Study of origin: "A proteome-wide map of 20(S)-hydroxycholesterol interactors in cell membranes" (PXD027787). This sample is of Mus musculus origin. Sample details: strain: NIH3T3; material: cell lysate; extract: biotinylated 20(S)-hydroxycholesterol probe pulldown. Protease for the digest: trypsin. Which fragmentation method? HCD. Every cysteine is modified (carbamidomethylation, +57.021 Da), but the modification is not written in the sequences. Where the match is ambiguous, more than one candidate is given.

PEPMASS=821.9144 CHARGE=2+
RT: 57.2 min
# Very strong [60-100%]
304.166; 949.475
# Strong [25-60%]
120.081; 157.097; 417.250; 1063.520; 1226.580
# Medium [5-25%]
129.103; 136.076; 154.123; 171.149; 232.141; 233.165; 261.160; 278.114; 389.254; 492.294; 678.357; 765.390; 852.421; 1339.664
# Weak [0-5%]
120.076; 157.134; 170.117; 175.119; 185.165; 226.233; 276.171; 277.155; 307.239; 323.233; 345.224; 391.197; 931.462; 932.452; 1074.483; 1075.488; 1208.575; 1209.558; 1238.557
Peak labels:
mz,ion
175.12,y1
232.14,y2
345.22,y3
492.29,y4
678.36,y6
765.39,y7
852.42,y8
949.48,y9
1063.52,y10
1226.58,y11
1339.66,y12
157.10,b1
304.17,b2
417.25,b3
931.46,y9-H2O
932.45,y9-NH3
1208.58,y11-H2O
1209.56,y11-NH3
129.10,a1
276.17,a2
389.25,a3
233.17,int(FI-CO)
261.16,int(FI)
277.16,int(IY)
278.11,int(YN)
391.20,int(IYN)
120.08,imm. F
136.08,imm. Y
What it could be:
  [Carbamyl]-LFIYNPSSGEFLGR: 90%
Error: -0.5 ppm | Explained intensity: 92% | Taxon: Mus musculus | Precursor neutral mass: 1641.814 Da | Stretches of unproven order: G9-E10